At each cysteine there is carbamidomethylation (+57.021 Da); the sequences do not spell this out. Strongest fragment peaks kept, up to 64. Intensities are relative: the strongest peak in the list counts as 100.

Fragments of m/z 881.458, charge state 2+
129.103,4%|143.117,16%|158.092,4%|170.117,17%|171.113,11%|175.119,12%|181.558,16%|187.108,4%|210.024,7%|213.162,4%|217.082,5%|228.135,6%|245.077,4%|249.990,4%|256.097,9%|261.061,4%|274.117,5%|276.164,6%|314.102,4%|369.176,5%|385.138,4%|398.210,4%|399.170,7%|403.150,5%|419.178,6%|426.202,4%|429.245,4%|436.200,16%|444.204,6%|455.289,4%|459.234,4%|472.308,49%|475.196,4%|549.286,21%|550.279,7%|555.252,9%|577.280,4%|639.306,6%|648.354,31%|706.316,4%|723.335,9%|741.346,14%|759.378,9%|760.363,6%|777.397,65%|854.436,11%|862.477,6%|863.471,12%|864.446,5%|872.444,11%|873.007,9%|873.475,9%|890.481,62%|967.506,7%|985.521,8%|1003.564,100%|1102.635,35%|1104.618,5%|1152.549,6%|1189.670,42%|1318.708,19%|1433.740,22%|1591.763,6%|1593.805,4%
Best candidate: GLGTDESVLIEVLCTR (secure, 99%)
Matched intensity: 70% | Protein match: Annexin A13 (ANXA13, P27216) | Residues: 101-116 | Order taken from the database: G1-L2
Peak annotations:
a2 143.117
y1-NH3 158.092
b2 171.113
y1 175.119
internal SV 187.108
internal VL 213.162
internal TD 217.082
b3 228.135
internal DE 245.077
y2 276.164
internal GTDE 403.150
y3-NH3 419.178
b5-H2O 426.202
y3 436.200
internal VLIE 455.289
y4 549.286
b6-H2O 555.252
y5 648.354
b8-H2O 741.346
y6-H2O 759.378
y6-NH3 760.363
y6 777.397
b9-H2O 854.436
b9 872.444
y7 890.481
b10-H2O 967.506
b10 985.521
y8 1003.564
y9 1102.635
y10 1189.670
y11 1318.708
y12 1433.740

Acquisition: Source species: Homo sapiens. Proteolytic enzyme: trypsin. Run on Orbitrap Eclipse, fragmented with HCD.